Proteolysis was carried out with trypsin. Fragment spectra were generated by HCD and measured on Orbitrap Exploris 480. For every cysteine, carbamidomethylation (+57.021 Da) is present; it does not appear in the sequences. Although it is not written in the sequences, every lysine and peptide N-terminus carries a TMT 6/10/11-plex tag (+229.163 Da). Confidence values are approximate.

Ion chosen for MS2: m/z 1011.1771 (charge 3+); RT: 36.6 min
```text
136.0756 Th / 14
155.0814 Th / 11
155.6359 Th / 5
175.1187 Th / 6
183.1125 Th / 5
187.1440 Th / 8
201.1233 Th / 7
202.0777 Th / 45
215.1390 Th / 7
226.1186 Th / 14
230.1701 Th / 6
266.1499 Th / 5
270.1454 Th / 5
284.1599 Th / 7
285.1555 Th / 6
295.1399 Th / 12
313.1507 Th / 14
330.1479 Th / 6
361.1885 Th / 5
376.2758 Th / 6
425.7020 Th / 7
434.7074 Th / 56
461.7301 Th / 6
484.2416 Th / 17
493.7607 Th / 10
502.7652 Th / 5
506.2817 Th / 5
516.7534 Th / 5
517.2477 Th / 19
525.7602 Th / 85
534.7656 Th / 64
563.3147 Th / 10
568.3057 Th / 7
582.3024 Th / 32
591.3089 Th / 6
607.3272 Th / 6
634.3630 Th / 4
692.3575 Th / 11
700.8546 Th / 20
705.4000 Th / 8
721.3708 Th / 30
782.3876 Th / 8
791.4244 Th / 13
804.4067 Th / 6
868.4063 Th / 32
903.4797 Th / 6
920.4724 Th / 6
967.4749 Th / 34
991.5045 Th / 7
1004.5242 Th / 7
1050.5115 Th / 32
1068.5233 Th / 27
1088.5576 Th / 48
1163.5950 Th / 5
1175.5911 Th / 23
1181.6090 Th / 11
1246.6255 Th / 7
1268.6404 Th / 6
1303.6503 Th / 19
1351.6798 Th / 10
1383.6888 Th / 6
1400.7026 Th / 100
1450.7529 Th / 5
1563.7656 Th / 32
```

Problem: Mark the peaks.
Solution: {"1400.7026": "y14", "1088.5576": "y10", "967.4749": "b6", "1050.5115": "b7-H2O", "1563.7656": "y15", "868.4063": "b5", "721.3708": "b4", "1068.5233": "b7", "1175.5911": "y11", "700.8546": "y14²⁺", "1303.6503": "y13", "136.0756": "Imm-Y", "313.1507": "internal-PGAS", "226.1186": "internal-PGA", "791.4244": "y7", "155.0814": "internal-PG", "692.3575": "y6", "1181.6090": "b8", "1351.6798": "b10-H2O", "563.3147": "y5", "187.1440": "internal-TI-CO", "782.3876": "y15²⁺", "1246.6255": "y12", "201.1233": "internal-VT", "991.5045": "y9", "1004.5242": "b7-CH4SO", "215.1390": "internal-TI", "920.4724": "y8", "903.4797": "b6-CH4SO", "175.1187": "y1", "230.1701": "cleaved tag", "804.4067": "b5-CH4SO", "607.3272": "b3", "1268.6404": "b9", "1163.5950": "b8-H2O", "506.2817": "b2", "183.1125": "internal-VT-H2O", "1450.7529": "b11-H2O"}

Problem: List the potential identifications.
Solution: FETNM[Oxidation]VTISTVYPGASPAEVETSVTR - confident

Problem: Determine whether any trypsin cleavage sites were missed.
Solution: No, none.